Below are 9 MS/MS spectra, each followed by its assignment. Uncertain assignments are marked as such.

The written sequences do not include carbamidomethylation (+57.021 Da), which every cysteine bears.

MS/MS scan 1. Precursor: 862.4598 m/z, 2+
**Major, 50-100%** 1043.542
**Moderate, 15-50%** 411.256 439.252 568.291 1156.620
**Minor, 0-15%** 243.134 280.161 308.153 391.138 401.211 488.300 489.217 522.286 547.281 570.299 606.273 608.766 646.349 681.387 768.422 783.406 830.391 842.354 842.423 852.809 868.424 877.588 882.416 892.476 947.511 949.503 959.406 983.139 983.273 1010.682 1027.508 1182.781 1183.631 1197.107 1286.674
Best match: (-17.03)-QTLLELPSNVVEGSVR (confidence 0.90)
Bond coverage: 5 of 15
What each peak is:
  547.28 y5
  646.35 y6
  1043.54 y10
  522.29 y10 2+
  1156.62 y11
  439.25 b4
  568.29 b5
  681.39 b6
  401.21 y4-NH3
  842.42 y8-NH3
  570.30 y11-NH3 2+
  308.15 b3-H2O
  411.26 a4
  243.13 internal LE

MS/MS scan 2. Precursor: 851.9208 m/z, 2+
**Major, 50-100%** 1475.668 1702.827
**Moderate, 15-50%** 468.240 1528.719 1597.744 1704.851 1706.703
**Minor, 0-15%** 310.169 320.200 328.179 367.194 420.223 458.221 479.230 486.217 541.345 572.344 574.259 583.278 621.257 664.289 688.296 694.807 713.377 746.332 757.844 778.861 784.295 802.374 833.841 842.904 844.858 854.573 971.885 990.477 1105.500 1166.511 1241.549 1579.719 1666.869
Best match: VKPHHNPFYDTGYK (confidence 0.99)
Bond coverage: 9 of 13
What each peak is:
  310.17 y2
  367.19 y3
  468.24 y4
  746.33 y6
  1241.55 y10
  1475.67 y12
  802.37 y13 2+
  713.38 b6
  778.86 b13 2+
  842.90 precursor-H2O 2+
  1702.83 precursor
  486.22 internal PHHN

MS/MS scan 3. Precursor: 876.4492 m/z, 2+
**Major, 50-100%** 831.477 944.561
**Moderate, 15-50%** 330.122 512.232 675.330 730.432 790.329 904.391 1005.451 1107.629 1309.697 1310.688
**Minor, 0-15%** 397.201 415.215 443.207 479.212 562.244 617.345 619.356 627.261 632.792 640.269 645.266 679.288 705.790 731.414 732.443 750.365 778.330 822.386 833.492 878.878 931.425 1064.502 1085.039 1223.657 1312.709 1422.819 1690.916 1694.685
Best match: EAEISDYLTIEELVK (confidence 0.90)
Bond coverage: 7 of 14
What each peak is:
  617.35 y5
  730.43 y6
  831.48 y7
  944.56 y8
  1107.63 y9
  1309.70 y11
  330.12 b3
  443.21 b4
  645.27 b6
  512.23 b5-H2O
  627.26 b6-H2O
  790.33 b7-H2O
  415.22 a4
  479.21 internal ISDY

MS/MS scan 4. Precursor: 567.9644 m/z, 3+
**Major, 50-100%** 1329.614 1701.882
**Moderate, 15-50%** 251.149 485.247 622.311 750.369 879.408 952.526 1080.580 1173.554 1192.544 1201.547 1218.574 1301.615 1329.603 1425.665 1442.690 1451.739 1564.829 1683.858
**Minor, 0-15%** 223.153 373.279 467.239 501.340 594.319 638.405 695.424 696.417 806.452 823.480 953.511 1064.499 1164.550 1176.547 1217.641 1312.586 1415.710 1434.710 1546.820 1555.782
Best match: HISFHQEQGHQLLK (confidence 0.99)
Bond coverage: 12 of 13
What each peak is:
  373.28 y3
  501.34 y4
  638.41 y5
  695.42 y6
  823.48 y7
  952.53 y8
  1080.58 y9
  1217.64 y10
  1451.74 y12
  1564.83 y13
  251.15 b2
  485.25 b4
  622.31 b5
  750.37 b6
  879.41 b7
  1064.50 b9
  1201.55 b10
  1329.60 b11
  1442.69 b12
  1555.78 b13
  806.45 y7-NH3
  1434.71 y12-NH3
  1546.82 y13-H2O
  467.24 b4-H2O
  1312.59 b11-NH3
  1425.67 b12-NH3
  223.15 a2
  594.32 a5
  1173.55 a10
  1301.62 a11
  1701.88 precursor

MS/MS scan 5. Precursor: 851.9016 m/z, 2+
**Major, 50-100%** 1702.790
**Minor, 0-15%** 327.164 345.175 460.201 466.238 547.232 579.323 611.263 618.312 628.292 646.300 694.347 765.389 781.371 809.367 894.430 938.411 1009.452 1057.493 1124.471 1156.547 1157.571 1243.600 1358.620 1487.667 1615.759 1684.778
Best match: SKEDSVYEADLQYR (confidence 0.99)
Bond coverage: 11 of 13
What each peak is:
  466.24 y3
  579.32 y4
  694.35 y5
  765.39 y6
  894.43 y7
  1057.49 y8
  1156.55 y9
  1243.60 y10
  1358.62 y11
  1487.67 y12
  1615.76 y13
  345.18 b3
  460.20 b4
  547.23 b5
  646.30 b6
  809.37 b7
  938.41 b8
  1009.45 b9
  1124.47 b10
  327.16 b3-H2O
  628.29 b6-H2O
  618.31 a6
  781.37 a7
  1702.79 precursor

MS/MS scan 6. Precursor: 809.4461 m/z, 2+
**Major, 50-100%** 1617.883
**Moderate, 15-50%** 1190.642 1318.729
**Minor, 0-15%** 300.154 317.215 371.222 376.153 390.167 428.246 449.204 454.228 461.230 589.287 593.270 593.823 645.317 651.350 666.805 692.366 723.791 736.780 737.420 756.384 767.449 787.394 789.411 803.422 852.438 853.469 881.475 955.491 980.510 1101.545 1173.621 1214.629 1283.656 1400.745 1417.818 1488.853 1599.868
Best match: EAVKPLQDYGISVAK (confidence 0.99)
Bond coverage: 11 of 14
What each peak is:
  317.22 y3
  737.42 y7
  852.44 y8
  980.51 y9
  1190.64 y11
  1318.73 y12
  1417.82 y13
  1488.85 y14
  300.15 b3
  428.25 b4
  881.48 b8
  1101.55 b10
  1214.63 b11
  651.35 b12 2+
  1400.75 b13
  1173.62 y11-NH3
  1283.66 b12-H2O
  692.37 b13-NH3 2+
  1617.88 precursor
  449.20 internal DYGI
  454.23 internal PLQD

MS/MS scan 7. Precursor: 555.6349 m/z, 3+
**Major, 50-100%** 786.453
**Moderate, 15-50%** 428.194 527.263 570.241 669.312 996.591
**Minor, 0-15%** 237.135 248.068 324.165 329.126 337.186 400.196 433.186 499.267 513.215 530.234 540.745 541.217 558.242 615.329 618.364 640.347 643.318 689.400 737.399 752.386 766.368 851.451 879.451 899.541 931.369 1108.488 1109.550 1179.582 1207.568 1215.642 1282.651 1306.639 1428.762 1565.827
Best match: VHSCGKPIPACVVLK (confidence 0.99)
Bond coverage: 11 of 14
What each peak is:
  618.36 y5
  689.40 y6
  786.45 y7
  899.54 y8
  996.59 y9
  1428.76 y13
  1565.83 y14
  237.14 b2
  324.17 b3
  541.22 b5
  669.31 b6
  766.37 b7
  879.45 b8
  1207.57 b11
  1306.64 b12
  851.45 a8
  248.07 internal SC
  329.13 internal PAC
  428.19 internal PACV
  433.19 internal SCGK
  527.26 internal PACVV
  640.35 internal PACVVL

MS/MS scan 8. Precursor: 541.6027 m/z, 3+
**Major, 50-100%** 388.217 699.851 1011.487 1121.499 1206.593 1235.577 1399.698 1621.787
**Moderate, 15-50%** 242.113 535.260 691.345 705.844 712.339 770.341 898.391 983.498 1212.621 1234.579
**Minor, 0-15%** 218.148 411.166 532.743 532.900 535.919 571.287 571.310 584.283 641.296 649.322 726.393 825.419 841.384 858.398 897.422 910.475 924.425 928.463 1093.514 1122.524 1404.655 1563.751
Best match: KATSLQEIEMEESK (confidence 0.40); alternatively VIDQQNGLYRCEK (confidence 0.20)
Different peptides fit this precursor.
What each peak is under the best match:
  1235.58 y10
  712.34 y12 2+
  388.22 b4
  983.50 b9-NH3
  535.92 precursor-NH3 3+

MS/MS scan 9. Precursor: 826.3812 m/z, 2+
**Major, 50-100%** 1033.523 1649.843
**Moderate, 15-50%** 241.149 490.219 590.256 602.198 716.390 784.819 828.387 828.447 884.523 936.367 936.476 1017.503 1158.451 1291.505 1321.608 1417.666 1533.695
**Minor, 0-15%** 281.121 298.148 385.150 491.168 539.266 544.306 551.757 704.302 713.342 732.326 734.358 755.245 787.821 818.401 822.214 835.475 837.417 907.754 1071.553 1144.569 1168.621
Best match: GCICQPGYLLNNDK (confidence 0.90)
Bond coverage: 6 of 13
What each peak is:
  490.22 y4
  716.39 y6
  936.48 y8
  1033.52 y9
  1321.61 y11
  491.17 b4
  936.37 b8
  1144.57 y10-NH3
  1417.67 y12-NH3
  602.20 b5-NH3
  544.31 internal PGYLL

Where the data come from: The sample was obtained from Mus musculus. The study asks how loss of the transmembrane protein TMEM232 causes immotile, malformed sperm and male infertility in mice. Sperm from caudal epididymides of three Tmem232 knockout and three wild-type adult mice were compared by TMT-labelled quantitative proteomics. Protease used: trypsin. Spectra were acquired on timsTOF Pro. Peaks come from MaxQuant's processed lists, in which most multiply charged fragments are given as 1+.